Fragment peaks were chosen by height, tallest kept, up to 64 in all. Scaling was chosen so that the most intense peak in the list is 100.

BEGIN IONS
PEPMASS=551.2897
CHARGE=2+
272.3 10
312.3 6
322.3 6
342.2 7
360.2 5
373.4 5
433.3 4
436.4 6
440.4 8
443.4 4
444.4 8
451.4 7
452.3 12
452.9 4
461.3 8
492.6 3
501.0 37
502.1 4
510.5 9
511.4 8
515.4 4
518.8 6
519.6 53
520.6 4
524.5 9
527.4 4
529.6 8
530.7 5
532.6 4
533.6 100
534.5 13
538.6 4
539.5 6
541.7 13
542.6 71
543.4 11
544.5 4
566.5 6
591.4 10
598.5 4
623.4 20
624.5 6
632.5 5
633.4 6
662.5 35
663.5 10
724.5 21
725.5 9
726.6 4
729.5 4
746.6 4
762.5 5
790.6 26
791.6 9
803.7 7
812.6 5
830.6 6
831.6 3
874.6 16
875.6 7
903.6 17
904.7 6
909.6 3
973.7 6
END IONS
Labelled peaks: 272.3 y2, 312.3 b3, 373.4 y3, 440.4 b4, 444.4 y4, 452.3 y8++, 501.0 y9++, 511.4 b5, 542.6 prec-H2O++, 591.4 y5, 662.5 y6, 663.5 y6 isotope, 729.5 b7, 790.6 y7, 791.6 y7 isotope, 812.6 b8-H2O, 830.6 b8, 831.6 b8 isotope, 903.6 y8, 904.7 y8 isotope, 909.6 b9-H2O
Possible identities:
1) TPLQAM(ox)ATPR | very high
PTMs: oxidation on M6
Elemental formula: C46H80N14O15S
Explained intensity: 41%
Residues whose order the peaks leave open: P9-R10

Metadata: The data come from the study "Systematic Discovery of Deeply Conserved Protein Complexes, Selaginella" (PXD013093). Organism of origin: Selaginella moellendorffii. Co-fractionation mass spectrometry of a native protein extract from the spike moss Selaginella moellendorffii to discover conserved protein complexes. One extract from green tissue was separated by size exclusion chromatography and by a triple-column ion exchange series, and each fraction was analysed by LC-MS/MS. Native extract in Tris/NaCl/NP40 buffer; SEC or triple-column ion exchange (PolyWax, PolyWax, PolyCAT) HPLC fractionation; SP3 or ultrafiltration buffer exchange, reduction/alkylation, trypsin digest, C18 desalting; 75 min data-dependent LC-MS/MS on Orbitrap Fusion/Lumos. Sample conditions: run type: fraction series; material: green tissue; extract: native protein extract, size exclusion chromatography; fraction: SEC fraction 05. Cleaved with trypsin. The instrument was Orbitrap Fusion Lumos. Low-resolution MS/MS; allow 0.5 m/z on fragment masses.